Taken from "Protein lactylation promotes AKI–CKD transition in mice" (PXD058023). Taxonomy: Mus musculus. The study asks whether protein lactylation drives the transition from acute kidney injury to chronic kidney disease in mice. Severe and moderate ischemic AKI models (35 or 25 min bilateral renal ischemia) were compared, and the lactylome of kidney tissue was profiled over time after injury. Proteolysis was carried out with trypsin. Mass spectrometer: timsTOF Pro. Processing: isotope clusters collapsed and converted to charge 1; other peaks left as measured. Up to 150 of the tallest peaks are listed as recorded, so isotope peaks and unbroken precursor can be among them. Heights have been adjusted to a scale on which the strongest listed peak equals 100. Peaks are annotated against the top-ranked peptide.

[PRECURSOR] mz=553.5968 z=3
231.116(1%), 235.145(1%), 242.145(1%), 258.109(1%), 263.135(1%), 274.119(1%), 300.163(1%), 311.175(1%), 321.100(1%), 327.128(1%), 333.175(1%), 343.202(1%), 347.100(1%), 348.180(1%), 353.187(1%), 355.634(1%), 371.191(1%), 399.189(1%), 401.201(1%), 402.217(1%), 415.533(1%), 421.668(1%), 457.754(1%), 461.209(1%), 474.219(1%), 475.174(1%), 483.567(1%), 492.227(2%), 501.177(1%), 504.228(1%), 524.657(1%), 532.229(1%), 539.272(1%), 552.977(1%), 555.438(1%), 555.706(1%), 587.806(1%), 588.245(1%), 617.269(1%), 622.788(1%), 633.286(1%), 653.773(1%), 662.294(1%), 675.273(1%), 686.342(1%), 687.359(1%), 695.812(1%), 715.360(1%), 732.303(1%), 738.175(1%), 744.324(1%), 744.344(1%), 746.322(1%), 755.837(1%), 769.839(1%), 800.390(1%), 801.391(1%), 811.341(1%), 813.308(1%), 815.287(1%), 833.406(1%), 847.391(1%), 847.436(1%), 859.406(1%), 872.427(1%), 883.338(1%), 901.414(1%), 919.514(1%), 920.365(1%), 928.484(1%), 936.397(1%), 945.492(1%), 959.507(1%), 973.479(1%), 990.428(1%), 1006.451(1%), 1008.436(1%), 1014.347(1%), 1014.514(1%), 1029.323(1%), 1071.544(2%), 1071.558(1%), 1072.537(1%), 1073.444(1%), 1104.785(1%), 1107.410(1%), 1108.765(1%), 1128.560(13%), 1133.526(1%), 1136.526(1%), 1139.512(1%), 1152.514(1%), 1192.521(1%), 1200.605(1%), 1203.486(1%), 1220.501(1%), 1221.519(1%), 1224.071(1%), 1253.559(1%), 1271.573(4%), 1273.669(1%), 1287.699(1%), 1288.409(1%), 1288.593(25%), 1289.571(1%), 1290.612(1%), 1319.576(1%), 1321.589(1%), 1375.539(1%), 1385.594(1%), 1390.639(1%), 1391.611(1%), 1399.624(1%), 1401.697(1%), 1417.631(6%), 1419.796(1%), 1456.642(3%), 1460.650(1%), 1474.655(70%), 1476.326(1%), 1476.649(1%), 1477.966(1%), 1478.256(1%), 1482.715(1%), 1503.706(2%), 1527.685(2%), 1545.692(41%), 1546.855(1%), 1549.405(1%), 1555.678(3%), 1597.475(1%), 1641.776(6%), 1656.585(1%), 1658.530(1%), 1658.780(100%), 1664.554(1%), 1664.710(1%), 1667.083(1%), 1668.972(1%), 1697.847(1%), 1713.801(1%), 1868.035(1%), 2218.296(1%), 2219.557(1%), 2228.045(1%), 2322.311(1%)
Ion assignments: 402.217 y3, 539.272 y4, 686.342 y5, 800.390 y6, 1014.514 y7, 1071.544 y8, 1128.560 y9, 1288.593 y10, 1417.631 y11, 1474.655 y12, 492.227 y12+++, 1545.692 y13, 371.191 b4, 588.245 b6, 859.406 b8, 1503.706 b13, 1271.573 y10-NH3, 1399.624 y11-H2O, 1456.642 y12-H2O, 1527.685 y13-H2O, 353.187 b4-H2O, 1658.780 parent, 258.109 int(AGE), 347.100 int(GEC(+57.02))
Best match: LAGEC(+57.02)GGK(+86.04)NFHFVH (prob. 0.90)
Mods: carbamidomethylation on C5 and hydroxyisobutyrylation on K8
Calculated monoisotopic mass: 1657.7671 Da
Precursor mass error: +0.9 ppm
Matched intensity: 87%
Bond coverage: 12 of 13
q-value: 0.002
Protein: Delta-1-pyrroline-5-carboxylate dehydrogenase, mitochondrial (Aldh4a1, Q8CHT0)
Protein positions: 310-323
Species: Mus musculus